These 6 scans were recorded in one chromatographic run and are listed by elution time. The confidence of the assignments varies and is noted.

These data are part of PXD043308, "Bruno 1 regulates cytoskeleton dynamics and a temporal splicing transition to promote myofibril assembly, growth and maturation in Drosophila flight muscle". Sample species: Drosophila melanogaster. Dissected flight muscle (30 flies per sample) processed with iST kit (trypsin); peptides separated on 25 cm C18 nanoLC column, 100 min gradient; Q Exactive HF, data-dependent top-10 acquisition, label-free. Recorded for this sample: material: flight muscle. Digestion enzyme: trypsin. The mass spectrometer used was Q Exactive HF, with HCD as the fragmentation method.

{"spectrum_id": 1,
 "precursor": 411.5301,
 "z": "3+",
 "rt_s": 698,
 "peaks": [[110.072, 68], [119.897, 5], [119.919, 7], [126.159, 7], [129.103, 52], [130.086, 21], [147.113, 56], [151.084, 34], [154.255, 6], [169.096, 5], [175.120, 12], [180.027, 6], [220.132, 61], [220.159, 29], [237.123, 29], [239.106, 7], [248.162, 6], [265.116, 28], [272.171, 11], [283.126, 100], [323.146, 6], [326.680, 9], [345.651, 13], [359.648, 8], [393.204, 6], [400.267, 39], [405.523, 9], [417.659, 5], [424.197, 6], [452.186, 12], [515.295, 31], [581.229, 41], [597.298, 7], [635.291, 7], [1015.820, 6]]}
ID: [+57.0215]-HQEEHDKPR - 60% or H[+57.0215]QEEHDKPR - 10%
The fragments leave the site open.
Marked peaks, assuming the first: 110.072 -> Imm-H | 175.120 -> y1 | 272.171 -> y2 | 323.146 -> b2 | 326.680 -> y5^2 | 359.648 -> b5^2 | 400.267 -> y3 | 405.523 -> precursor-H2O^3 | 424.197 -> a3 | 452.186 -> b3 | 515.295 -> y4 | 581.229 -> b4

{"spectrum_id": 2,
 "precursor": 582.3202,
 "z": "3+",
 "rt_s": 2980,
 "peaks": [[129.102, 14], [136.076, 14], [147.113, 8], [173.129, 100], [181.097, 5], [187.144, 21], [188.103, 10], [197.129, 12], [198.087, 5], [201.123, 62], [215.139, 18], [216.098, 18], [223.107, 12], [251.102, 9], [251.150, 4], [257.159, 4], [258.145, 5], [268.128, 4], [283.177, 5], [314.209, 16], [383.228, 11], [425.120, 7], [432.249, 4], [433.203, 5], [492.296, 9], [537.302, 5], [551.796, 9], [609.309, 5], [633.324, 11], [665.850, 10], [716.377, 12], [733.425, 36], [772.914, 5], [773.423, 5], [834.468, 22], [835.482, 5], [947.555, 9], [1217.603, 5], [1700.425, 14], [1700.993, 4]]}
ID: SIITLDGNK[+57.0215]LTQEQK - 70%
Marked peaks: 129.102 -> y1-H2O | 147.113 -> y1 | 173.129 -> a2 | 187.144 -> int. IT-CO | 197.129 -> int. IT-H2O | 201.123 -> b2 | 215.139 -> int. IT | 257.159 -> y2-H2O | 258.145 -> y2-NH3 | 314.209 -> b3 | 551.796 -> y9^2 | 609.309 -> y10^2 | 633.324 -> y5 | 665.850 -> y11^2 | 716.377 -> y12^2 | 772.914 -> y13^2 | 1217.603 -> y10

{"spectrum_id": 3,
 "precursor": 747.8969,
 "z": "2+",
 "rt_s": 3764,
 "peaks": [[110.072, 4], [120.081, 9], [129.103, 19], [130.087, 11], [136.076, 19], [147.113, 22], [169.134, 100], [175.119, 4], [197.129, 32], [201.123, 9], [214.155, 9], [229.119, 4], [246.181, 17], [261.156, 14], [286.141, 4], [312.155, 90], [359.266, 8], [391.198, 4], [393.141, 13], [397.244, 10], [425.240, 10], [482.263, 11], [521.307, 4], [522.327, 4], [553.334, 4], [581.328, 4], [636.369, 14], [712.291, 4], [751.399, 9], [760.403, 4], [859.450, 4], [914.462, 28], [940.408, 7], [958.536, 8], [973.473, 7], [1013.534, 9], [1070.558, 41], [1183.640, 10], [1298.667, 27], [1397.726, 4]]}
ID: PVDLGVYDNYIVK - 99%
Marked peaks: 129.103 -> y1-H2O | 130.087 -> y1-NH3 | 136.076 -> Imm-Y | 147.113 -> y1 | 169.134 -> a2 | 197.129 -> b2 | 201.123 -> int. DL-CO | 229.119 -> int. DL | 246.181 -> y2 | 286.141 -> int. DLG | 312.155 -> b3 | 359.266 -> y3 | 391.198 -> int. NYI | 393.141 -> int. YDN | 397.244 -> a4 | 425.240 -> b4 | 482.263 -> b5 | 522.327 -> y4 | 553.334 -> a6 | 581.328 -> b6 | 636.369 -> y5 | 751.399 -> y6 | 914.462 -> y7 | 973.473 -> b9 | 1013.534 -> y8 | 1070.558 -> y9 | 1183.640 -> y10 | 1298.667 -> y11 | 1397.726 -> y12

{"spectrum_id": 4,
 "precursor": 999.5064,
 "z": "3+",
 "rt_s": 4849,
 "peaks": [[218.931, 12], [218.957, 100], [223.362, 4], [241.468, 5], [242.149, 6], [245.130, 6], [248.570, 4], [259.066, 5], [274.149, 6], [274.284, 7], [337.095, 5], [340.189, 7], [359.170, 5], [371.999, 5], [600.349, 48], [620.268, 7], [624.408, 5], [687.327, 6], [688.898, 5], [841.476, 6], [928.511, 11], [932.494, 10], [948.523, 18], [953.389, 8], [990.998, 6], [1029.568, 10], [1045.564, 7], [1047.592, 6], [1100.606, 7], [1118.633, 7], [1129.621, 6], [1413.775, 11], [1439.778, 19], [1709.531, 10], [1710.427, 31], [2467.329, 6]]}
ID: SLAMDIDDSAGFGLYPLEATSQLPQLSR at M+1 - 60%
Marked peaks: 600.349 -> y5 | 841.476 -> y7 | 928.511 -> y8 | 1029.568 -> y9 | 1100.606 -> y10 | 1439.778 -> y13

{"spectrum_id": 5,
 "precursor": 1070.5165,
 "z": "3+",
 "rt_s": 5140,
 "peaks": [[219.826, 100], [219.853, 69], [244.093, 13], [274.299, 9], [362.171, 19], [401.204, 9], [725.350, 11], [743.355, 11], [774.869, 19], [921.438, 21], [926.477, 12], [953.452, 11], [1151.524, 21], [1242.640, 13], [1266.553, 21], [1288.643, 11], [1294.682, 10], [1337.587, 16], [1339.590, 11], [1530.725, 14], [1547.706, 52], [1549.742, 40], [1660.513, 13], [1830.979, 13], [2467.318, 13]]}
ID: EESLANVIDSQFVDLPLADTEGTLENEMK at M+2 - 60%
Marked peaks: 362.171 -> int. FVD | 401.204 -> int. ESLA | 725.350 -> b7-H2O | 743.355 -> b7 | 921.438 -> y8 | 953.452 -> b9-H2O | 1151.524 -> y10 | 1266.553 -> y11 | 1337.587 -> y12 | 1547.706 -> b14

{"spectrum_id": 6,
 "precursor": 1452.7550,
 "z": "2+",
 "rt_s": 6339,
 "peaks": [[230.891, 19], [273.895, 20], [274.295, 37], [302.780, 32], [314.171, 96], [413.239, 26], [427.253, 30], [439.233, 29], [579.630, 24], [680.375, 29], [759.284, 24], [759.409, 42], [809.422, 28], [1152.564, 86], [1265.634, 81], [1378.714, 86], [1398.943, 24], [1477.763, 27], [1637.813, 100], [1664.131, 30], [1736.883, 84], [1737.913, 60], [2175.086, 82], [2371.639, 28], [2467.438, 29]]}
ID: IAELVSDPNNLVC[+57.0215]VLIDEVESLAYAR at M+2 - 90%
Marked peaks: 314.171 -> b3 | 413.239 -> int. AELV | 427.253 -> b4 | 680.375 -> y6 | 809.422 -> y7 | 1152.564 -> y10 | 1265.634 -> y11 | 1378.714 -> y12 | 1477.763 -> y13 | 1637.813 -> y14 | 1736.883 -> y15 | 2175.086 -> y19